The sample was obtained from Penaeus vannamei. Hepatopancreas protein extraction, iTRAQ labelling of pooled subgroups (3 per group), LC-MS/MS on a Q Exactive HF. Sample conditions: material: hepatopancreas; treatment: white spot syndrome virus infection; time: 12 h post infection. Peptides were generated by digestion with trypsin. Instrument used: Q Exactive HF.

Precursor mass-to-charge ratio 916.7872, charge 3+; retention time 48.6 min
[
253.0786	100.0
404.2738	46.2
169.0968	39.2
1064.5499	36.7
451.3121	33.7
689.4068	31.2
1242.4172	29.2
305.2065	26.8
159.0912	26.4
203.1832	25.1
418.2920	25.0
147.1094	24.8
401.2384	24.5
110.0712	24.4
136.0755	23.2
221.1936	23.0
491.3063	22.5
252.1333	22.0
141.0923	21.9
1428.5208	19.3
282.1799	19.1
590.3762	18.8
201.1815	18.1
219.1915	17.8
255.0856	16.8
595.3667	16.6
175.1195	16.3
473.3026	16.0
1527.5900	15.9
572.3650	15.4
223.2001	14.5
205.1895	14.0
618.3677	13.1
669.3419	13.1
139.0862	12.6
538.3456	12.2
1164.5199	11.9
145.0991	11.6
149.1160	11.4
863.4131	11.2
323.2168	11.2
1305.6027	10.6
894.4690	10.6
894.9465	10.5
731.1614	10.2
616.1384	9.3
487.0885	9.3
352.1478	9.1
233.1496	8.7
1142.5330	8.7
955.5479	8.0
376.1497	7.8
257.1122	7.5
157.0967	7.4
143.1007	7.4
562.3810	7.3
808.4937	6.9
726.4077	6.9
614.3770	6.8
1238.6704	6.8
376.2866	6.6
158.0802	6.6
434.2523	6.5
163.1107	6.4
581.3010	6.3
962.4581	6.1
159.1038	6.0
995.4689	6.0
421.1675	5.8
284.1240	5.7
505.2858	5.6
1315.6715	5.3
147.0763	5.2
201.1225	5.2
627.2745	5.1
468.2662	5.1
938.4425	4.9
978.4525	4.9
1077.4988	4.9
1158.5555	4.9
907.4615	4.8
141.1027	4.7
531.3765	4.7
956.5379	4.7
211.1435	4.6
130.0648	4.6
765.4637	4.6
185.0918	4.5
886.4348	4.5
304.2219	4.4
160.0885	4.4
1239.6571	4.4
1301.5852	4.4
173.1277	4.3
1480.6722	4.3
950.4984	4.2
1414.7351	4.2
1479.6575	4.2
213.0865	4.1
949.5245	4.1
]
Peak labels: 175.12 y_1 +R, 160.09 y_3++ +SG, 863.41 y_8, 978.45 y_9 +D, 1164.52 y_10 +W, 1301.59 y_11 +H, 418.29 b_1 +(itraq8)-L, 531.38 b_2 +L, 808.49 b_4 +YN, 1158.56 b_17-NH3++, 110.07 immonium H, 136.08 immonium Y, 159.09 immonium W
Peptide call: (itraq8)-LLYNPQGYGHHWDGWFGPSGR
Conf.: 0.90
Modifications: an iTRAQ 8-plex tag on the N-terminus; Chemical formula: C122[13C]7H174N35[15N]O32; Calculated mass: 2747.3300 Da; Error: +3.5 ppm; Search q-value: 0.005; Organism: Penaeus vannamei; Order not fixed by the main ion series: Y3-N4, P5-H10, G14-P18, S19-G20